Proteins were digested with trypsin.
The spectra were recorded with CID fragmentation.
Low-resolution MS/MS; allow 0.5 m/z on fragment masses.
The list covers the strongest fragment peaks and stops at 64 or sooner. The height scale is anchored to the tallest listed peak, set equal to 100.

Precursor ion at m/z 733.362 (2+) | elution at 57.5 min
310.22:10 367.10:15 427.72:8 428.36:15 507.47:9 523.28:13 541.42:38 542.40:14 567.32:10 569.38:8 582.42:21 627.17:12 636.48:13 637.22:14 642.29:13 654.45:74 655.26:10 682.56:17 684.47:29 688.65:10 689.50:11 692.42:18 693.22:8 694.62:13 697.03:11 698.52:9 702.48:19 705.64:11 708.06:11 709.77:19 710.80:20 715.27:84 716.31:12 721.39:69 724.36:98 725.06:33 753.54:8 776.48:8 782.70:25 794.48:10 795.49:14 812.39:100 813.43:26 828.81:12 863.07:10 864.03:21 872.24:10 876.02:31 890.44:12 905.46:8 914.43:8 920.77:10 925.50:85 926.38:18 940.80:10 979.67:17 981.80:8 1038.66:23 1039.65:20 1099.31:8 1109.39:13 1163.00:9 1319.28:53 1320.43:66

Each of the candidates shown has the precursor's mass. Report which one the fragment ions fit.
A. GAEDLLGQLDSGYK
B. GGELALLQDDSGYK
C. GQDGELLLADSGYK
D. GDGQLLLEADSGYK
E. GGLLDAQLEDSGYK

B; GGELALLQDDSGYK. The counts of b and y ions that match are 6 for A, 14 for B, 7 for C, 6 for D and 7 for E.

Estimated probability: 99%
Matched peaks:
mz,ion
310.22,y2
367.10,y3
569.38,y5
684.47,y6
812.39,y7
925.50,y8
1038.66,y9
428.36,b5
541.42,b6
654.45,b7
782.70,b8
794.48,y7-H2O
795.49,y7-NH3
523.28,b6-H2O
636.48,b7-H2O
724.36,precursor-H2O++
542.40,b6 iso1
655.26,b7 iso1
813.43,y7 iso1
926.38,y8 iso1